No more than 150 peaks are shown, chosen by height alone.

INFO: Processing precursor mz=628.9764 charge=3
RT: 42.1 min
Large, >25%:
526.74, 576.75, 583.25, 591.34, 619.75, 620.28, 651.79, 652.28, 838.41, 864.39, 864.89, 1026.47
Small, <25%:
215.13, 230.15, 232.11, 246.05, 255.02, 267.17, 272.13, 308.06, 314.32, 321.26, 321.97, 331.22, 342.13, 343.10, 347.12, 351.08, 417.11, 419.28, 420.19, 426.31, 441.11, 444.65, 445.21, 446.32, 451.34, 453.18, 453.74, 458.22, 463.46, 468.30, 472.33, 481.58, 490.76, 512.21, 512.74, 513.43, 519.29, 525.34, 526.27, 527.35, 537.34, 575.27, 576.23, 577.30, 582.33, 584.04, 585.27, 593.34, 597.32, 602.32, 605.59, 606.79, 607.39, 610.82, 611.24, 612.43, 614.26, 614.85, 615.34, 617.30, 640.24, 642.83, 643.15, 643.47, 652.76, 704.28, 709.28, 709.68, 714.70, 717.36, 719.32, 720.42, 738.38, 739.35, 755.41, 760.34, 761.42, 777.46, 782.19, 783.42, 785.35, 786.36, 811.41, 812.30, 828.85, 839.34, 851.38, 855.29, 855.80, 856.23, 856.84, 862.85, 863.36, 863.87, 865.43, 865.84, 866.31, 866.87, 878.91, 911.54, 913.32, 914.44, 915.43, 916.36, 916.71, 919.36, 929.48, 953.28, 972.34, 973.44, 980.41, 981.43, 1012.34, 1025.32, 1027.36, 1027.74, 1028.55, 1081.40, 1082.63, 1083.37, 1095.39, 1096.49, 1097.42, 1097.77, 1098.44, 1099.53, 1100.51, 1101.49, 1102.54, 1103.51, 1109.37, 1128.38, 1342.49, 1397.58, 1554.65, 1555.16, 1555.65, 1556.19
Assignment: (tmtpro)-YDGPNEQYAPDRR (99%)
Calculated monoisotopic mass: 1883.9087 Da
Precursor error: -0.7 ppm
Measured neutral mass: 1883.907 Da
Stretches of unproven order: Y1-D2, P4-N5, Q7-P10
Fragment matches: 331.22 (y2); 446.32 (y3); 453.18 (y7++); 526.27 (y4-NH3); 583.25 (b2); 640.24 (b3); 651.79 (y11++); 719.32 (b4-H2O); 851.38 (b5); 856.23 (b12++); 980.41 (b6); 981.43 (b6 13C); 1554.65 (b11)

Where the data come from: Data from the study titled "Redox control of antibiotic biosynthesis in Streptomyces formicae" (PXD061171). Species sampled: Streptomyces formicae. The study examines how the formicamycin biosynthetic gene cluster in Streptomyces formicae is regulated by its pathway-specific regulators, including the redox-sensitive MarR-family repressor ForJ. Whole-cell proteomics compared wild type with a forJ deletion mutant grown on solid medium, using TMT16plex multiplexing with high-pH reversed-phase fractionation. Conditions of this sample: material: whole-cell biomass; medium: SFM agar; time: 5 days growth. Digestion enzyme: trypsin. The mass spectrometer used was Orbitrap Eclipse, with CID as the fragmentation method. Fragment masses are of low resolution, good to about 0.5 m/z.